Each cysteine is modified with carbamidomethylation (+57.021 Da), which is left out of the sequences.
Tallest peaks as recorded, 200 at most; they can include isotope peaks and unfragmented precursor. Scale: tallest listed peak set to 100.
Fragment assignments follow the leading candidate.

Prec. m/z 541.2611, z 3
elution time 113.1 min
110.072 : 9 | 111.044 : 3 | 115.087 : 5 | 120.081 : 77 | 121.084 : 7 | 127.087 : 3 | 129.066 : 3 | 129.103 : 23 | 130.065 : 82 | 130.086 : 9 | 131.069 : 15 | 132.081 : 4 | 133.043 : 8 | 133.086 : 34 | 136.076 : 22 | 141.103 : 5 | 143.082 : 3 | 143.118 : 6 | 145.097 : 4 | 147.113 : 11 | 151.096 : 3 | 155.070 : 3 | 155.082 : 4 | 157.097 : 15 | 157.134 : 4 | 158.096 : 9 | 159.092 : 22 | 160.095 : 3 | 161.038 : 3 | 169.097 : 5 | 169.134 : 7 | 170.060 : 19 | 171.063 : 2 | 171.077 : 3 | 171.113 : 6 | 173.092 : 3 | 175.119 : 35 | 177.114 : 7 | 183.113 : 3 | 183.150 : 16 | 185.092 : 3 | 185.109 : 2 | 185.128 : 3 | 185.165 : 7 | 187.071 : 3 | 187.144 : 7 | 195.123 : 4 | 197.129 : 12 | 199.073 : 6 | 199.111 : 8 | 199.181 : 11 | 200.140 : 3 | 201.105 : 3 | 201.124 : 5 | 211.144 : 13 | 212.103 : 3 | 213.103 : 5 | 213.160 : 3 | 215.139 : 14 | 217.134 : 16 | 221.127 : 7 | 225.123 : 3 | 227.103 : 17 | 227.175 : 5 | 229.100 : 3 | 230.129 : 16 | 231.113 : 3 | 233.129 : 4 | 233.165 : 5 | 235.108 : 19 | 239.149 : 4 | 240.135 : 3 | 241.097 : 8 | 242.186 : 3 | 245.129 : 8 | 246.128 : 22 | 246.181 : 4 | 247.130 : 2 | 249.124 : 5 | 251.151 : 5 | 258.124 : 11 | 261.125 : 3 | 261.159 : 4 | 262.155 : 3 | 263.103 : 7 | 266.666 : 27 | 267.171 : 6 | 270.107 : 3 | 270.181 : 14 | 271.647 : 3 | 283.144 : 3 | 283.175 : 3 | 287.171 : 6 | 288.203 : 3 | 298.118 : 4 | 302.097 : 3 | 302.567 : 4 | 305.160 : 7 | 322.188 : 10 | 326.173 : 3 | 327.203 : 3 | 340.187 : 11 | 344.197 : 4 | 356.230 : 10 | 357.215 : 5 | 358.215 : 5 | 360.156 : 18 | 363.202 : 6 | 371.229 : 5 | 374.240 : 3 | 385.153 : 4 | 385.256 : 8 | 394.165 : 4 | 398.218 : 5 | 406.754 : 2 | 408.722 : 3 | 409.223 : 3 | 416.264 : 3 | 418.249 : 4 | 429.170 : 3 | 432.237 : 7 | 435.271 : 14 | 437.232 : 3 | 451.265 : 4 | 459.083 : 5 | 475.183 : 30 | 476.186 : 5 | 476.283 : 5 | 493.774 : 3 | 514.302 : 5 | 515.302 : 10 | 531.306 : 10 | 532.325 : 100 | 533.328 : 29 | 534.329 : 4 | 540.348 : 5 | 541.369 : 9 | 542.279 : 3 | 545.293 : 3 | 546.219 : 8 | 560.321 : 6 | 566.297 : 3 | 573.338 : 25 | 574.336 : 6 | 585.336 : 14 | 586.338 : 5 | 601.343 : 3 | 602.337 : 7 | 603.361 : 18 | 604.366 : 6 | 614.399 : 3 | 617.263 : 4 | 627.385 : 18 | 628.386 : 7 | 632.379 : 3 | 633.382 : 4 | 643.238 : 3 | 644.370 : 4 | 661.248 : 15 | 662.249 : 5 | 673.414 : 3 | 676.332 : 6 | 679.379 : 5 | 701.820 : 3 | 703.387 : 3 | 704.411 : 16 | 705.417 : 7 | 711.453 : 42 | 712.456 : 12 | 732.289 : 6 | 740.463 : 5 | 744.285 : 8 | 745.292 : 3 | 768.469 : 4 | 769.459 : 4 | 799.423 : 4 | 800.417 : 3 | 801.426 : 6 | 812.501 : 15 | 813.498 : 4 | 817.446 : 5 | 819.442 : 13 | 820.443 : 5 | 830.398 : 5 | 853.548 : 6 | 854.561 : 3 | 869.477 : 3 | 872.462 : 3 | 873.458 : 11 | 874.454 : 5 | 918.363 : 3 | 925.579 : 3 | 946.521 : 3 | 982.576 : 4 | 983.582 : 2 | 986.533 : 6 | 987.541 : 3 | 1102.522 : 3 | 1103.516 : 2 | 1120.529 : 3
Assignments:
- 175.119: y1 +R
- 322.188: y2 +F
- 435.271: y3 +L
- 532.325: y4 +P
- 266.666: y4 2+
- 603.361: y5 +A
- 704.411: y6 +T
- 819.442: y7 +D
- 1120.529: y10 +DDA
- 258.124: b2 +WA
- 918.363: b8
- 305.160: y2-NH3
- 418.249: y3-NH3
- 515.302: y4-NH3
- 344.197: y6-NH3 2+
- 801.426: y7-H2O
- 872.462: y8-H2O
- 1102.522: y10-H2O
- 230.129: a2
- 302.097: internal DDA
- 358.215: internal PLF
- 360.156: internal PFD
- 475.183: internal PFDD
- 546.219: internal PFDDA
- 661.248: internal PFDDAD
- 120.081: immonium F
- 159.092: immonium W
- 121.084: immonium F iso1
- 160.095: immonium W iso1
- 267.171: y4 2+ iso1
- 476.186: internal PFDD iso1
- 533.328: y4 iso1
- 534.329: y4 iso2
- 604.366: y5 iso1
- 662.249: internal PFDDAD iso1
- 705.417: y6 iso1
- 820.443: y7 iso1
- 1103.516: y10-H2O iso1
Peptide call: WAPFDDADTAPLFR 0.99
Modified residues: none
Formula: C76H104N18O22
Calculated monoisotopic mass: 1620.7573 Da
Precursor error: +2.6 ppm
Explained intensity: 33%
Cleavages seen: 9 of 13
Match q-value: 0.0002
Stretches of unproven order: W1-A2, P3-F4, D5-A7

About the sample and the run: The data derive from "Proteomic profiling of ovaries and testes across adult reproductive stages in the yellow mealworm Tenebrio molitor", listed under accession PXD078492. Derived from Tenebrio molitor. Recorded for this sample: material: ovary; time: 1 days post-eclosion. Enzymatic digestion was performed using trypsin. The mass spectrometer used was Q Exactive HF, with HCD as the fragmentation method.